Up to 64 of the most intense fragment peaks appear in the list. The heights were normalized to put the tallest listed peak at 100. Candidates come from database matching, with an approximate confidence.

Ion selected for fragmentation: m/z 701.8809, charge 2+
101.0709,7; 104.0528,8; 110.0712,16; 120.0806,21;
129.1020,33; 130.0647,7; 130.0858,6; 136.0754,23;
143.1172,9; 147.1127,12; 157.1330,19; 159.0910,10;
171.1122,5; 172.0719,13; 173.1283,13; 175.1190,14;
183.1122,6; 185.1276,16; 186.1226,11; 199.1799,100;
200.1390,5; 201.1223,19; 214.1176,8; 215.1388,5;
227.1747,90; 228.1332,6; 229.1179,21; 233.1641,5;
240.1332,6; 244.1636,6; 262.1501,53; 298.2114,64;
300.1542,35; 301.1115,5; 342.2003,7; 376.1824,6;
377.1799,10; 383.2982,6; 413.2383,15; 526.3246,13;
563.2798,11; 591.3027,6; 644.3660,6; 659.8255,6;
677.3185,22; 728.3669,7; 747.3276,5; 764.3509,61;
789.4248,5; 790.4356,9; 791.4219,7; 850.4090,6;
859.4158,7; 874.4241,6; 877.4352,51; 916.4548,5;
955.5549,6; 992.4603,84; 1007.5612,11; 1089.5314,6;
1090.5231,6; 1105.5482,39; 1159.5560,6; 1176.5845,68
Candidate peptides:
  LLALDLSNSVDSR (firm)
Mods: none
Calculated mass: 1401.7464 Da
Order not shown by the fragments: S9-V10
Peak labels: 157.13: int(LA-28), 173.13: int(LS-28), 175.12: y1, 183.11: int(LS-18), 185.13: int(LA), 199.18: a2, 201.12: int(LS), 227.17: b2, 229.12: int(LD), 262.15: y2, 298.21: b3, 300.15: int(ALD), 342.20: int(LDL), 377.18: y3, 413.24: int(LALD), 526.32: b5, 563.28: y5, 677.32: y6, 747.33: y7-17, 764.35: y7, 859.42: y8-18, 877.44: y8, 992.46: y9, 1105.55: y10, 1159.56: y11-17, 1176.58: y11

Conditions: The sample material stems from Nasonia vitripennis. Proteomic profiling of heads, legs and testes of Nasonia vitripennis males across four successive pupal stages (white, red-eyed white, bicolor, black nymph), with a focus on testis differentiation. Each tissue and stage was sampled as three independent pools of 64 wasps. Proteolysis: trypsin. Tandem mass spectra were obtained on Q Exactive HF.